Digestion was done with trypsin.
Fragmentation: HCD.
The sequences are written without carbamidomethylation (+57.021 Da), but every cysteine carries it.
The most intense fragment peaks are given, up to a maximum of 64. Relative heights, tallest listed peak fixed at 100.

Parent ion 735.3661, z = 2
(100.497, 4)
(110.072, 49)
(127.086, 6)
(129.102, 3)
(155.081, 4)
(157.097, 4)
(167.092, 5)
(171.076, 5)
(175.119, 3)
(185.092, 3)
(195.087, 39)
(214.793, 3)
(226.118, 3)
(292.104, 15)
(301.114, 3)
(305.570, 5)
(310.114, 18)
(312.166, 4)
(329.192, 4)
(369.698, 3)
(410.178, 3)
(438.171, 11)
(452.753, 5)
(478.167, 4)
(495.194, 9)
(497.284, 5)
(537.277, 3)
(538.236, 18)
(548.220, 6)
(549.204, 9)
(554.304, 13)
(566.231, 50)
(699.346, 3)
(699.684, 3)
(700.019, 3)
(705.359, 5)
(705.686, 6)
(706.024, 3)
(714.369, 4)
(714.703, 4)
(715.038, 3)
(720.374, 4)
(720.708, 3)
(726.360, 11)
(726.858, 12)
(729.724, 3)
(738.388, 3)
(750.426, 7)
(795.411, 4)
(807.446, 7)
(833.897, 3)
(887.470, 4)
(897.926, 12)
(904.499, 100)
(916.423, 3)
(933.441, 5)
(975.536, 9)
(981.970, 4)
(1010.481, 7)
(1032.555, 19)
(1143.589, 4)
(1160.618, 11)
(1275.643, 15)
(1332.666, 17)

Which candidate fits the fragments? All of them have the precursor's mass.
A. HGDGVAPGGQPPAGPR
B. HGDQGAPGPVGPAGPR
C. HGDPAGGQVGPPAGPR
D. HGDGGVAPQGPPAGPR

The answer is B.

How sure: 99%
Ions assigned: [(110.072, "Imm-H"), (127.086, "int PG-CO"), (129.102, "int VG-CO"), (155.081, "int PG"), (157.097, "int VG"), (167.092, "a(2)"), (175.119, "y(1)"), (195.087, "b(2)"), (226.118, "int GAP"), (292.104, "b(3)-H2O"), (301.114, "int GDQ"), (310.114, "b(3)"), (312.166, "y(3)-NH3"), (329.192, "y(3)"), (410.178, "a(4)"), (438.171, "b(4)"), (452.753, "y(10)++"), (478.167, "b(5)-NH3"), (495.194, "b(5)"), (497.284, "y(5)"), (537.277, "y(6)-NH3"), (538.236, "a(6)"), (548.220, "b(6)-H2O"), (549.204, "b(6)-NH3"), (554.304, "y(6)"), (566.231, "b(6)"), (726.360, "precursor-H2O++"), (726.858, "precursor-NH3++"), (750.426, "y(8)"), (807.446, "y(9)"), (887.470, "y(10)-NH3"), (904.499, "y(10)"), (916.423, "b(10)"), (975.536, "y(11)"), (1032.555, "y(12)"), (1143.589, "y(13)-NH3"), (1160.618, "y(13)"), (1275.643, "y(14)"), (1332.666, "y(15)")]